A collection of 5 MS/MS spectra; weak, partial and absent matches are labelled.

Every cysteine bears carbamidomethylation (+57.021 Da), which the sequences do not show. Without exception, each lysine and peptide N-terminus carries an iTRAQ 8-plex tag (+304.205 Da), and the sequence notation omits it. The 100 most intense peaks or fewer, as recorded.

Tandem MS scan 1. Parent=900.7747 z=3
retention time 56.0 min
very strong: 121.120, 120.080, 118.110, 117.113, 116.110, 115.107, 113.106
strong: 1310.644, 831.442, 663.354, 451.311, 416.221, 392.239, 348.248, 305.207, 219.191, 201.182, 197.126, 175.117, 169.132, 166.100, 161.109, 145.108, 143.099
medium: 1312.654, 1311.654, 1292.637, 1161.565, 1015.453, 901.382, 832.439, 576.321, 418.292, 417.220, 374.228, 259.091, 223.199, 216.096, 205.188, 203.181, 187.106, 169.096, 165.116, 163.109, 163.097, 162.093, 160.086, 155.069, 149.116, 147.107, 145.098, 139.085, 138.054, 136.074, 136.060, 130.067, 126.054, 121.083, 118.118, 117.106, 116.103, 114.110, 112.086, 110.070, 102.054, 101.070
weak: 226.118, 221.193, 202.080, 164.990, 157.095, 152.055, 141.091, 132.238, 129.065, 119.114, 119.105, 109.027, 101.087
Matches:
1) SPSSPAFNSIPVVSDQSLS[Phospho]PGSR (70%)
2) SPSSPAFNSIPVVSDQS[Phospho]LSPGSR (15%)
The peaks do not settle the modification site.
Matched peaks (best match): y1 (175.117) | y3 2+ (160.086) | y4 (416.221) | b1 (392.239) | b3 (576.321) | b4 (663.354) | b6 (831.442) | y13-H3PO4 (1310.644) | b9-H2O (1161.565) | Q immonium (101.070) | R-NH3 immonium (112.086) | intact tag (305.207) | tag reporter (113.106) | tag reporter (114.110) | tag reporter (115.107) | tag reporter (116.103) | tag reporter (116.110) | tag reporter (117.106) | tag reporter (117.113) | tag reporter (118.110) | tag reporter (118.118) | tag reporter (119.105) | tag reporter (119.114) | tag reporter (121.120) | y4 M+1 (417.220) | b6 M+1 (832.439) | y13-H3PO4 M+1 (1311.654) | y13-H3PO4 M+2 (1312.654)

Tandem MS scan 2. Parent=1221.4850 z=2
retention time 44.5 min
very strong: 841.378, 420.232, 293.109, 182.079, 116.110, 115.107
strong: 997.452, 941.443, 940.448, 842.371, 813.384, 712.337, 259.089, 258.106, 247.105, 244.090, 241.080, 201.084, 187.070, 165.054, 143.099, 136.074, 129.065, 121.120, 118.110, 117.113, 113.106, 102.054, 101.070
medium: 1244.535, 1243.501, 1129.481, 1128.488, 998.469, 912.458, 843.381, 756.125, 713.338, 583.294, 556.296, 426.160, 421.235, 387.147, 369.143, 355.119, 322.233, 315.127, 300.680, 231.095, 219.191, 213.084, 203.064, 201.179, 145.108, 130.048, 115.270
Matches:
1) DYEEVGMDSGDGEGEGAEEY (90%)
Bond coverage: 6 of 19; Stretches of unproven order: G6-E19
Matched peaks: y1 (182.079) | b1 (420.232) | b2 (583.294) | b3 (712.337) | b4 (841.378) | b5 (940.448) | y2-H2O (293.109) | a4 (813.384) | internal-GA-CO (101.070) | internal-GA (129.065) | internal-GE (187.070) | internal-AE (201.084) | internal-DS (203.064) | internal-EE-CO (231.095) | internal-EE-H2O (241.080) | internal-GEG (244.090) | internal-EGA (258.106) | internal-EE (259.089) | internal-GEGA (315.127) | internal-EGAE (387.147) | E immonium (102.054) | Y immonium (136.074) | tag reporter (113.106) | tag reporter (115.107) | tag reporter (116.110) | tag reporter (117.113) | tag reporter (118.110) | tag reporter (121.120) | b1 M+1 (421.235) | b3 M+1 (713.338) | b5 M+1 (941.443)

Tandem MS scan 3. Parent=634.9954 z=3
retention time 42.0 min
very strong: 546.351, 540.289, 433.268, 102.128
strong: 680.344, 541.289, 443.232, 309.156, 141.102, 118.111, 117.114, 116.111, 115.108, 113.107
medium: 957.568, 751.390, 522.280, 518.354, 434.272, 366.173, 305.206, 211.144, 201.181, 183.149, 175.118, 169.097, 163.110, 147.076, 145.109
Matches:
1) QLPLGSGPAGT[Phospho]PPGNR (99%)
Bond coverage: 6 of 15; Stretches of unproven order: P3-G7, P8-T11, P13-N15
Matched peaks: y1 (175.118) | y4 (443.232) | y5 (540.289) | b1 (433.268) | b2 (546.351) | b7 (957.568) | y7-H3PO4 (680.344) | y8-H3PO4 (751.390) | a2 (518.354) | internal-PA-CO (141.102) | internal-PA (169.097) | internal-LP-CO (183.149) | internal-LP (211.144) | internal-PPGN (366.173) | tag reporter (113.107) | tag reporter (115.108) | tag reporter (116.111) | tag reporter (117.114) | tag reporter (118.111) | b1 M+1 (434.272) | y5 M+1 (541.289)

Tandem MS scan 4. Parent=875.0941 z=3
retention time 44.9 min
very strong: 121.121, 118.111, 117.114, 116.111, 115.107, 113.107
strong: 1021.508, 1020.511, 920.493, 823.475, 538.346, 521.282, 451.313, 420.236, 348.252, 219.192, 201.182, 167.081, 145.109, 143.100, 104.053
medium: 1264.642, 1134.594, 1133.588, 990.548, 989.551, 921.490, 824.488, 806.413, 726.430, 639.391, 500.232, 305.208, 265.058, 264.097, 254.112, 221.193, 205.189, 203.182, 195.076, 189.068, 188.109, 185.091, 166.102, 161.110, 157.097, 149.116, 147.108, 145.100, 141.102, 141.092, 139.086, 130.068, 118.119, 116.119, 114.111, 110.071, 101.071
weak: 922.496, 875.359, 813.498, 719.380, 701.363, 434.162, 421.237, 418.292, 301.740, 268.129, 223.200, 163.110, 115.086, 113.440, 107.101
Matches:
1) DTPTSVDLMGGASPS[Phospho]PSTSK (85%)
2) DTPTSVDLMGGAS[Phospho]PSPSTSK (15%)
The peaks do not settle the modification site.
Bond coverage: 12 of 19; Taxon: Drosophila melanogaster; Stretches of unproven order: P3-T4, V6-D7, G10-S15
Matched peaks (best match): y1 (451.313) | y2 (538.346) | y3 (639.391) | y4 (726.430) | y5 (823.475) | b1 (420.236) | b2 (521.282) | b4 (719.380) | b5 (806.413) | b7 (1020.511) | b8 (1133.588) | b9 (1264.642) | y7-H3PO4 (989.551) | b4-H2O (701.363) | internal-PTSVD (500.232) | M immonium (104.053) | intact tag (305.208) | tag reporter (113.107) | tag reporter (114.111) | tag reporter (115.107) | tag reporter (116.111) | tag reporter (116.119) | tag reporter (117.114) | tag reporter (118.111) | tag reporter (118.119) | tag reporter (121.121) | b1 M+1 (421.237) | y7-H3PO4 M+1 (990.548) | b7 M+1 (1021.508) | b8 M+1 (1134.594)

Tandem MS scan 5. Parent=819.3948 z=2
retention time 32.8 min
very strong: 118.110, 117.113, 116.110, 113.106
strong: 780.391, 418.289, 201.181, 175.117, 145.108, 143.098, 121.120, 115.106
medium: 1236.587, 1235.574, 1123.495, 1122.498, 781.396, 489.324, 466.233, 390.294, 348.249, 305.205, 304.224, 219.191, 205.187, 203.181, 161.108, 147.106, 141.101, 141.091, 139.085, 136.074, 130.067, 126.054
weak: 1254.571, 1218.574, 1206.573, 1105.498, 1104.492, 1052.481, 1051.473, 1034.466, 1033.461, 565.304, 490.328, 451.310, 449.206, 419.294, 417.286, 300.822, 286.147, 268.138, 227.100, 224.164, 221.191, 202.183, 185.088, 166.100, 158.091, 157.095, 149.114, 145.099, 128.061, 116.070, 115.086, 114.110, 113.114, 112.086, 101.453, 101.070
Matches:
1) LASS[Phospho]DTNVYQR (65%)
2) LAS[Phospho]SDTNVYQR (30%)
The peaks do not settle the modification site.
Matched peaks (best match): y1 (175.117) | y3 (466.233) | y4 (565.304) | y6 (780.391) | b1 (418.289) | b2 (489.324) | y1-NH3 (158.091) | y2-NH3 (286.147) | y3-NH3 (449.206) | y9-H3PO4 (1051.473) | y10-H3PO4 (1122.498) | a1 (390.294) | Q immonium (101.070) | R-NH3 immonium (112.086) | Y immonium (136.074) | tag reporter (113.106) | tag reporter (113.114) | tag reporter (114.110) | tag reporter (115.106) | tag reporter (116.110) | tag reporter (117.113) | tag reporter (118.110) | tag reporter (121.120) | b1 M+1 (419.294) | b2 M+1 (490.328) | y6 M+1 (781.396) | y9-H3PO4 M+1 (1052.481) | y10-H3PO4 M+1 (1123.495)

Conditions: Sample source (organism): Drosophila melanogaster. The study asks how Wolbachia (wMel) infection changes the phosphoproteome of the male reproductive system of Drosophila melanogaster, in relation to spermatogenesis. Male reproductive systems from Wolbachia-infected flies and uninfected (Wolbachia-free) flies were compared in three biological replicates each using iTRAQ labelling and phosphopeptide enrichment. Sample details: material: male reproductive system (testis, accessory gland, ejaculatory duct, ejaculatory bulb); extract: TiO2 phosphopeptide enrichment; mixed conditions: Wolbachia wMel-infected and uninfected males, 3 replicates each. The proteins were cleaved with trypsin. Spectra from Q Exactive HF, fragmentation method HCD.